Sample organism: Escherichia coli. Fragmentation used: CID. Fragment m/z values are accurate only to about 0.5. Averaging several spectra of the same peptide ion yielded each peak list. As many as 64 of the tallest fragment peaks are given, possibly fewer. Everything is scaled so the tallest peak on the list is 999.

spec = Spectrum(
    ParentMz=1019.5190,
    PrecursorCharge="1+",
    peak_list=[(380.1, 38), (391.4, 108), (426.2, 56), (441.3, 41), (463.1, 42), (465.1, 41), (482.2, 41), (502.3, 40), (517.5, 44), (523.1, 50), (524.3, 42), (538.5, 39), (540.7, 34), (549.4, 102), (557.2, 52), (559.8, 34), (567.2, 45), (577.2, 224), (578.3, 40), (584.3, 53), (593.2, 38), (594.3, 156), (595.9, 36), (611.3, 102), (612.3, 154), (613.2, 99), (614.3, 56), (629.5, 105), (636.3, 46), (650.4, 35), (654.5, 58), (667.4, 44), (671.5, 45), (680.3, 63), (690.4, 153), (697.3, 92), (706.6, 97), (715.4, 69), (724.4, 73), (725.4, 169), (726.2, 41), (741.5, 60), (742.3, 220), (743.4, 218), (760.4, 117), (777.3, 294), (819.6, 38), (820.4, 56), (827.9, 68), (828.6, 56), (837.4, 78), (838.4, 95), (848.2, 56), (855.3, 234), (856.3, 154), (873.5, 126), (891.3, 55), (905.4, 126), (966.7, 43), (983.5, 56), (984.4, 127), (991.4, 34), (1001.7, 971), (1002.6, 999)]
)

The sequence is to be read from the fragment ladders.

Taking the precursor at m/z 1019.5190 with its charge of 1+, we get a neutral mass of 1018.512 Da.

Reading the y ions from the C-terminus, with water plus a proton (19.018) as the start:
y(n) 391.4: +372.4 = possibly W + W
y(n) 577.2: +185.8 = tentatively W, or A + D, or E + G, or S + V, order unknown
y(n) 690.4: +113.2 = L/I
y(n) 777.3: +86.9 = S
y(n) 905.4: +128.1 = tentatively K/Q, or A + G, order unknown
Delta (MH+ - last y): 114.1 = N

b ions: N-terminus first, starting mass one proton (1.007):
b(n) 629.5: +628.5 = a stretch of undetermined residues
b(n) 760.4: +130.9 = M
b(n) 873.5: +113.1 = L/I
Delta (MH+ - H2O - last b): 128.0 = K/Q

These singly charged ions give only part of the sequence: N{128.1}SL{185.8}ML(K/Q). Each L may be isoleucine.

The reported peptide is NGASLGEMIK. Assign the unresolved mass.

128.1 Da is GA, whose residues add up to 128.059.
185.8 Da is GE, whose residues add up to 186.064.
The whole peptide comes to 1018.512 Da, against 1018.512 measured.

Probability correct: 99%
Explained peaks:
- y3, 391.4
- y5, 577.2
- y5 isotope, 578.3
- b7-H2O, 611.3
- b7, 629.5
- y6, 690.4
- b8-H2O, 742.3
- b8, 760.4
- y7, 777.3
- b9-H2O, 855.3
- b9-H2O isotope, 856.3
- b9, 873.5
- y9, 905.4
- precursor-H2O, 1001.7
- precursor-NH3, 1002.6